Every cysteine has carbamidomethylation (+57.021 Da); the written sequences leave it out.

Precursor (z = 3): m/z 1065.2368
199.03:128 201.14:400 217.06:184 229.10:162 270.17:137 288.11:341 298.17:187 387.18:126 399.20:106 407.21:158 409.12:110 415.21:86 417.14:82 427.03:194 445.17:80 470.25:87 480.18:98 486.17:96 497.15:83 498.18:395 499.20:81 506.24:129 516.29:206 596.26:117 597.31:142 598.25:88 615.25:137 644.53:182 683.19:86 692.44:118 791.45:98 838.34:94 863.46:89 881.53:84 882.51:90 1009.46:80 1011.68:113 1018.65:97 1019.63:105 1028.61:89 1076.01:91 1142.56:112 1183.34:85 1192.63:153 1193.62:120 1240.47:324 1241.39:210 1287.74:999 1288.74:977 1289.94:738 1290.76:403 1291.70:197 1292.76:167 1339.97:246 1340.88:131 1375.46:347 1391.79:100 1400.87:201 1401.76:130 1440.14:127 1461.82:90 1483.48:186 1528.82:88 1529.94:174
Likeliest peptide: EVSEAVVDTLESEYLKIPGDQ(+0.98)VVSVVFIK (0.65) or EVSEAVVDTLESEYLKIPGDQVVSVVFIK isolated at M+1 (0.15) or anything else (0.20)
Measured neutral mass: 3192.689 Da
Identified fragments under the best match:
| m/z | ion |
|---|---|
| 407.21 | y3 +FIK |
| 506.24 | y4 +V |
| 692.44 | y6 +SV |
| 791.45 | y7 +V |
| 1019.63 | y9 +Q(+0.98)V |
| 1288.74 | y12 +PGD |
| 1529.94 | y14 +KI |
| 1011.68 | y18++ |
| 1076.01 | y19++ +E |
| 1183.34 | y21++ +TL |
| 1240.47 | y22++ +D |
| 1339.97 | y24++ +VV |
| 1375.46 | y25++ +A |
| 1440.14 | y26++ +E |
| 1483.48 | y27++ +S |
| 229.10 | b2 +EV |
| 445.17 | b4 +SE |
| 516.29 | b5 +A |
| 615.25 | b6 +V |
| 298.17 | b3-H2O |
| 498.18 | b5-H2O |
| 597.31 | b6-H2O |
| 201.14 | a2 |
| 288.11 | a3 |
| 499.20 | b5-H2O isotope |
| 1289.94 | y12 isotope |

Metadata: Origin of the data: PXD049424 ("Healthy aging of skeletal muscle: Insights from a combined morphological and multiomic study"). Sample: Homo sapiens. The digestion used trypsin. Spectra from Orbitrap Fusion Lumos, fragmentation method HCD. The fragment scans are low resolution (about ±0.5 m/z).